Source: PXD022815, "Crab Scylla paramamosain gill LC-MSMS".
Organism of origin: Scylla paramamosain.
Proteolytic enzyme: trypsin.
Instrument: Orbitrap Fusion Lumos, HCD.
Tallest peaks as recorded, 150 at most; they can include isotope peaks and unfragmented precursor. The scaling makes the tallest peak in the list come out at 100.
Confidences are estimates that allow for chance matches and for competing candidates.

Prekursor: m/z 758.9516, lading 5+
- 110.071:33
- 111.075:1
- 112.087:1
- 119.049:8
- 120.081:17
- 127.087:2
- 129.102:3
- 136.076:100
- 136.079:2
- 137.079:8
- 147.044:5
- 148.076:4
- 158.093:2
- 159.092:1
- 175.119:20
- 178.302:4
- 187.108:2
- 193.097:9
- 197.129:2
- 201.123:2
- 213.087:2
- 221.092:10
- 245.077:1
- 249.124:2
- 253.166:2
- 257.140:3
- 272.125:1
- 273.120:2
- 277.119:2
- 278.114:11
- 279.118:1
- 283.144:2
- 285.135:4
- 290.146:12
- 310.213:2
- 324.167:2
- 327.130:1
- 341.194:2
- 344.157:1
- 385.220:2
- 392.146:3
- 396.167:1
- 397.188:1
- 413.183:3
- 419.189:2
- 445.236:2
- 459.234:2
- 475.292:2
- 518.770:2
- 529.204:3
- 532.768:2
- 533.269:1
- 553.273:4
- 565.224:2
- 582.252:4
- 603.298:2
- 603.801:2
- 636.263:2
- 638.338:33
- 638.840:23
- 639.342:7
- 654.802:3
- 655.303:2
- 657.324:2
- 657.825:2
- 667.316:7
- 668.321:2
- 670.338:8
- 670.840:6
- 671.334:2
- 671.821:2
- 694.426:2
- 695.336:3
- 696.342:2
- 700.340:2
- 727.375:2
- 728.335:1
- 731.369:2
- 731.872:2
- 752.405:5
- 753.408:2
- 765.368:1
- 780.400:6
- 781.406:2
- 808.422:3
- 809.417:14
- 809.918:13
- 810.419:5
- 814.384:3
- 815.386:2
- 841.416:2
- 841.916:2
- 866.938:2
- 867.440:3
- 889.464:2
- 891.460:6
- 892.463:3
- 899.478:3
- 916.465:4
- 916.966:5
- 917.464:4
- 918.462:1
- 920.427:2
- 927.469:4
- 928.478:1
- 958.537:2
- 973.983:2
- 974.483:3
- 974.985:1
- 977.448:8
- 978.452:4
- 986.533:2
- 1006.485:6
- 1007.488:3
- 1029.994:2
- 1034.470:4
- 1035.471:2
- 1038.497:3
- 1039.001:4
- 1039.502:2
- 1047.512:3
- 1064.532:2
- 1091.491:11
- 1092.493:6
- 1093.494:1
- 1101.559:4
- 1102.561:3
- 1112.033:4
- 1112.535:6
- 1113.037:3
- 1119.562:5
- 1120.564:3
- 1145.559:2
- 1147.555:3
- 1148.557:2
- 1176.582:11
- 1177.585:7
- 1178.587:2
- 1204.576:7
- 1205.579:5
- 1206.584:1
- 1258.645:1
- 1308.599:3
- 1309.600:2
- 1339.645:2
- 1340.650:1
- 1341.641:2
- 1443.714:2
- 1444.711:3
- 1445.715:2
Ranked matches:
  YGGYFPSRPDNIHFEDVDGVADIRDM(ox)LLYEDR, 0.90
Monoisotopic mass: 3789.7369 Da; Mass error: -4.0 ppm; Backbone bonds with an ion: 10 of 31; Protein match: Tyrosinase copper-binding domain-containing protein (O3P69_015327, A0AAW0T520); Protein positions: 281-312; Protein's organism: Scylla paramamosain
Assignments:
- y1, 175.12
- y2, 290.15
- y3, 419.19
- y4, 582.25
- y5, 695.34
- y6, 808.42
- y10^2, 670.34
- y14^2, 841.42
- b2, 221.09
- b3, 278.11
- y1-NH3, 158.09
- y2-NH3, 273.12
- y4-NH3, 565.22
- y7-CH4SO, 891.46
- y8-CH4SO, 1006.49
- y10-CH4SO^2, 638.34
- y14-CH4SO^2, 809.42
- a2, 193.10
- int(PD), 213.09
- int(ED), 245.08
- int(FE-CO), 249.12
- int(HF-CO), 257.14
- int(VDG), 272.13
- int(FE), 277.12
- int(HF), 285.14
- int(PDN), 327.13
- int(PSR), 341.19
- int(DIR), 385.22
- int(FED), 392.15
- int(HFED), 529.20
- int(PSRPD), 553.27
- int(PSRPDN), 667.32
- Imm-H, 110.07
- Imm-R-NH3, 112.09
- Imm-F, 120.08
- Imm-Y, 136.08
- Imm-H 13C, 111.08
- Imm-Y 13C, 137.08
- b3 13C, 279.12
- y10-CH4SO^2 13C, 638.84
- y10-CH4SO^2 13C2, 639.34
- int(PSRPDN) 13C, 668.32
- y10^2 13C, 670.84
- y5 13C, 696.34
- y14-CH4SO^2 13C, 809.92
- y14-CH4SO^2 13C2, 810.42
- y14^2 13C, 841.92
- y7-CH4SO 13C, 892.46
- y8-CH4SO 13C, 1007.49